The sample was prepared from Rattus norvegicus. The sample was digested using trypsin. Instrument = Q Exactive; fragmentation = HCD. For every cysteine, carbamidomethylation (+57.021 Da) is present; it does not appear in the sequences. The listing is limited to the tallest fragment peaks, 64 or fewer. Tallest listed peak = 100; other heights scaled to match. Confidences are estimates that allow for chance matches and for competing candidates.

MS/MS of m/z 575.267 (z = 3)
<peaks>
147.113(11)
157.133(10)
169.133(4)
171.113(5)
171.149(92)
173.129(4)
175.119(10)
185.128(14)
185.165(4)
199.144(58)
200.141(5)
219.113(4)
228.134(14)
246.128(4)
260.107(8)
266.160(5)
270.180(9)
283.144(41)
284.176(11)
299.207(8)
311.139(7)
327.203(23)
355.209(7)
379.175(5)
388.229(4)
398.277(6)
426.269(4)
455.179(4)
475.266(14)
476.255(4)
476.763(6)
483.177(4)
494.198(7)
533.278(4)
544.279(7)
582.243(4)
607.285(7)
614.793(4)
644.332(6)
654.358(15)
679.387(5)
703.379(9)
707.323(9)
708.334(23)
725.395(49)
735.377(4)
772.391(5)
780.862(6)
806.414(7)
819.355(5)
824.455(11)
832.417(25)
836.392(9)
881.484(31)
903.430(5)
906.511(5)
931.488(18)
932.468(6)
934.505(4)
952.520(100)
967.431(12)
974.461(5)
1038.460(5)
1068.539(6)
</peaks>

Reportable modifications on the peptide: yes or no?
No, none to report.

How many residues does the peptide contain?
Length: 15 residues.

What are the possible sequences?
YFANCHVEEVSAAAR
Certainty: 99%

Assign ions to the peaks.
y1 175.119; y4 388.229; y5 475.266; y7 703.379; y8 832.417; y9 931.488; y10 1068.539; y11++ 614.793; y13++ 707.323; y14++ 780.862; b2 311.139; a2 283.144

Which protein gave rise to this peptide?
Dehydrogenase/reductase 13 (Dhrs13, A0ABK0LED0), residues 281 to 295.

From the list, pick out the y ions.
y1, y4, y5, y7, y8, y9, y10, y11, y13 and y14.

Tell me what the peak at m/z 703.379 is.
That's y7 at m/z 703.379, in other words the last 7 residues (EVSAAAR), charge 1+.

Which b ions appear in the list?
b2.